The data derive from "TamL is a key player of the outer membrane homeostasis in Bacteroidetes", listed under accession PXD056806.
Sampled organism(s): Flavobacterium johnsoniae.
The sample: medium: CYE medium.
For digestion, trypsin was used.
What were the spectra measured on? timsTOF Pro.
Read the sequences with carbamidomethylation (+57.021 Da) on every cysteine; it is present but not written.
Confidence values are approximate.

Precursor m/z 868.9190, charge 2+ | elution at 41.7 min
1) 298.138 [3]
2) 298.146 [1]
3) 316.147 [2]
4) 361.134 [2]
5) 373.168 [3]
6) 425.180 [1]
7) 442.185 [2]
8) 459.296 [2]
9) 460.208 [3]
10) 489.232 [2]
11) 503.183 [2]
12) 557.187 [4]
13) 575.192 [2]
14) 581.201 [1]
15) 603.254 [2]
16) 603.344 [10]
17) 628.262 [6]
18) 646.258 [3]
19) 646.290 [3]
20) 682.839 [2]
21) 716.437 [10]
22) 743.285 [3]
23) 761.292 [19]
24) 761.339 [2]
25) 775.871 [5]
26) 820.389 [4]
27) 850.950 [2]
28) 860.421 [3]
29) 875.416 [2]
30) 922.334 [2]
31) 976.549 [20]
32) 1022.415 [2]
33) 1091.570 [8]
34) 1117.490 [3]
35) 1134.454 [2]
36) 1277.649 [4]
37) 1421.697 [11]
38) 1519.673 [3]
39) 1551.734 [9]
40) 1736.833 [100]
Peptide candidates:
- VSEGSGEDPYLGSQIAK (0.99)
Formula: C74H117N19O29; Theoretical neutral mass: 1735.8265 Da; Mass error: -1.7 ppm; Share of listed intensity explained: 84%; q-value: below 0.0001; Precursor neutral mass: 1735.823 Da; Residues the ladder does not order: V1-S2, G6-E7, P9-Y10, G12-S13, Q14-I15, A16-K17
Ions assigned: 1736.833 precursor; 976.549 y9; 761.292 b8; 1421.697 y14; 603.344 y6; 716.437 y7; 1091.570 y10; 628.262 b7-H2O; 775.871 y15²⁺; 1277.649 y12; 743.285 b8-H2O; 646.258 b7; 460.208 b5; 860.421 precursor-NH3²⁺; 298.138 b3-H2O; 373.168 b4; 1519.673 b15; 442.185 b5-H2O; 489.232 internal DPYL; 316.147 b3; 682.839 y13²⁺; 459.296 y4; 361.134 internal SEGS